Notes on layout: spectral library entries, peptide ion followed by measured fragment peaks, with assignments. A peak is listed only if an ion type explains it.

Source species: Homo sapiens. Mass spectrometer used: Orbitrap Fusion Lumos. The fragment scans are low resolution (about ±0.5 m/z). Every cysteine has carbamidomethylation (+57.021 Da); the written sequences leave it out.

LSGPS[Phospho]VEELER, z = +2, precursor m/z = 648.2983
BEGIN PEAKS
675.32 / 1.00 (y5)
599.50 / 0.74 (prec-H3PO4^2)
519.66 / 0.69 (y8^2)
548.34 / 0.68 (y9^2)
422.35 / 0.60 (y7-H3PO4^2)
499.47 / 0.55 (y9-H3PO4^2)
471.00 / 0.53 (y8-H3PO4^2 or y7^2)
676.35 / 0.47 (y5 isotope)
591.93 / 0.46 (y10^2)
542.68 / 0.43 (y10-H3PO4^2)
173.12 / 0.41 (a2)
175.11 / 0.37 (y1)
639.46 / 0.35 (prec-H2O^2)
201.16 / 0.34 (b2)
843.40 / 0.34 (y7-H3PO4)
546.24 / 0.33 (y4)
417.25 / 0.32 (y3)
1084.51 / 0.27 (y10-H3PO4)
774.43 / 0.27 (y6)
997.50 / 0.24 (y9-H3PO4)
240.21 / 0.23 (b3-H2O)
183.21 / 0.22 (b2-H2O)
940.49 / 0.22 (y8-H3PO4)
END PEAKS
Conf.: 99%